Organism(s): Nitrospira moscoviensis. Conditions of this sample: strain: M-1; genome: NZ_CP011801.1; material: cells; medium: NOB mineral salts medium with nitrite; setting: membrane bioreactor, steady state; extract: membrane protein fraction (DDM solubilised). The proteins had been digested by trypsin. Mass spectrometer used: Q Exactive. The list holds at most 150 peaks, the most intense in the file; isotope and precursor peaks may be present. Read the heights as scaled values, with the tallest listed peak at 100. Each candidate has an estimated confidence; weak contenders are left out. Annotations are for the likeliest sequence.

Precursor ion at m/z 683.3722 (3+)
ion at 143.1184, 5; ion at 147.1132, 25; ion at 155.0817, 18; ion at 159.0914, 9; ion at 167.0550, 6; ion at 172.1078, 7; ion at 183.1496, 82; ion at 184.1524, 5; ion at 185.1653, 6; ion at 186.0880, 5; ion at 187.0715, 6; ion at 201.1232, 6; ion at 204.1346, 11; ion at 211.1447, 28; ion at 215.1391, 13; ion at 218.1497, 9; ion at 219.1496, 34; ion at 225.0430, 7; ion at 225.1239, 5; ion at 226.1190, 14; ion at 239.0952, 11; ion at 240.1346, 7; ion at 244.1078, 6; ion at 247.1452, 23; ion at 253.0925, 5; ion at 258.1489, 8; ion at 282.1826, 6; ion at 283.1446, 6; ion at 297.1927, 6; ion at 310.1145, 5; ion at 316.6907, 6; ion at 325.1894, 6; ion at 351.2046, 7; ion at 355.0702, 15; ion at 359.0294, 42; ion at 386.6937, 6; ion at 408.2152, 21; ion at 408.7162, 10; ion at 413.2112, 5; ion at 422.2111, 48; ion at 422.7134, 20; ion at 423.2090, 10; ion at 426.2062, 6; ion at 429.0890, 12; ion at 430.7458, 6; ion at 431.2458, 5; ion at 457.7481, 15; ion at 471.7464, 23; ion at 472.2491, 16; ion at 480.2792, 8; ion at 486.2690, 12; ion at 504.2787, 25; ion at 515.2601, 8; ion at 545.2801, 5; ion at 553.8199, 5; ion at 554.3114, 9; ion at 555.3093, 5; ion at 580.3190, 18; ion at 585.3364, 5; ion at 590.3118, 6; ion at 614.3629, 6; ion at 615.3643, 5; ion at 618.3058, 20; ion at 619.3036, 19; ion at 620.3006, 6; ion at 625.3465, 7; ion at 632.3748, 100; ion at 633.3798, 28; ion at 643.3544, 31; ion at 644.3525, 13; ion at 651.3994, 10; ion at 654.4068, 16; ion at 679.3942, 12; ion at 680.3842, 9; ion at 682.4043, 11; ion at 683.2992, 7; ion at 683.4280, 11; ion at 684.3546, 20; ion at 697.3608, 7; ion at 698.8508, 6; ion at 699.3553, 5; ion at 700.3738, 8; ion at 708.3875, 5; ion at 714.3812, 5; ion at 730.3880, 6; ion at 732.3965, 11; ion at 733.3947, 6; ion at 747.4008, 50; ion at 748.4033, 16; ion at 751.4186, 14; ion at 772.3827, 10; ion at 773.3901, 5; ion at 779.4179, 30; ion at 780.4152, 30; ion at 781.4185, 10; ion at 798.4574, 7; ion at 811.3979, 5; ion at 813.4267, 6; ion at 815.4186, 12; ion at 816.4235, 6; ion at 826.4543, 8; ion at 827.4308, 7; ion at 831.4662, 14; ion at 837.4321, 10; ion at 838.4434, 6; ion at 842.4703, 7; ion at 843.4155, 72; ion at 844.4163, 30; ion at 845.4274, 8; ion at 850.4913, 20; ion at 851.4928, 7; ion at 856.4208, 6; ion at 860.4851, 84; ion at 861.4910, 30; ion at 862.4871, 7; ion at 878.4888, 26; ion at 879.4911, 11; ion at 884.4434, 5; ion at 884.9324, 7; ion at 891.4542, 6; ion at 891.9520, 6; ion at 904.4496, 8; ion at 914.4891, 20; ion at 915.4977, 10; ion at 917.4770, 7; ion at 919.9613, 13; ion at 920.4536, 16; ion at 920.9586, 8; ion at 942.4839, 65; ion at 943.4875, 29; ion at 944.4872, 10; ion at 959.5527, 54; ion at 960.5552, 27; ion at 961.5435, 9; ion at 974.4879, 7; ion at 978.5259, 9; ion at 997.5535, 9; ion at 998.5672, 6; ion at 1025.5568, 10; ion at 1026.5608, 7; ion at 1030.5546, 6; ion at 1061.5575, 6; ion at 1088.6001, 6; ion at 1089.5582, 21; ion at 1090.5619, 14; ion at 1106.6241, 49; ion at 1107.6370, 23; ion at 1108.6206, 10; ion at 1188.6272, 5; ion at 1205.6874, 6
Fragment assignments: 147.11 y1 +K; 632.37 y5; 316.69 y5²⁺; 747.40 y6 +D; 860.49 y7 +L; 430.75 y7²⁺; 959.55 y8 +V; 480.28 y8²⁺; 1106.62 y9 +F; 553.82 y9²⁺; 1205.69 y10 +V; 618.31 b5; 772.38 b7 +PG; 386.69 b7²⁺; 843.42 b8 +A; 422.21 b8²⁺; 942.48 b9 +V; 471.75 b9²⁺; 1089.56 b10 +F; 545.28 b10²⁺; 1188.63 b11 +V; 258.15 y2-H2O; 614.36 y5-H2O; 842.47 y7-H2O; 244.11 b4-H2O²⁺; 779.42 b8-CH4SO; 413.21 b8-H2O²⁺; 878.49 b9-CH4SO; 1025.56 b10-CH4SO; 590.31 a5; 815.42 a8; 914.49 a9; 1061.56 a10; 155.08 internal PG; 183.15 internal LP-CO; 201.12 internal SL; 211.14 internal LP; 219.15 internal VF-CO; 226.12 internal PGA; 247.15 internal VF; 325.19 internal PGAV; 472.25 internal DTRV; 486.27 internal LDTR; 184.15 internal LP-CO iso1; 422.71 b8²⁺ iso1; 431.25 y7²⁺ iso1; 615.36 y5-H2O iso1; 633.38 y5 iso1; 748.40 y6 iso1; 773.39 b7 iso1; 780.42 b8-CH4SO iso1; 781.42 b8-CH4SO iso2; 816.42 a8 iso1; 844.42 b8 iso1; 845.43 b8 iso2; 861.49 y7 iso1; 862.49 y7 iso2; 879.49 b9-CH4SO iso1; 915.50 a9 iso1; 943.49 b9 iso1; 944.49 b9 iso2; 960.56 y8 iso1; 1026.56 b10-CH4SO iso1; 1090.56 b10 iso1; 1107.64 y9 iso1
Suggested sequence: NM[Oxidation]RSLPGAVFVLDTRVEK
Assignment confidence: confident
Modifications: oxidation on M2 | Monoisotopic mass: 2047.0884 Da | Mass error: +3.1 ppm | Explained intensity: 63% | Bonds covered: 9 of 17 | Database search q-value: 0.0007 | From protein: Small ribosomal subunit protein uS2 (rpsB, A0A0K2GB56) | Residues: 153-170 | Residues the ladder does not order: N1-L5, P6-G7, T14-E17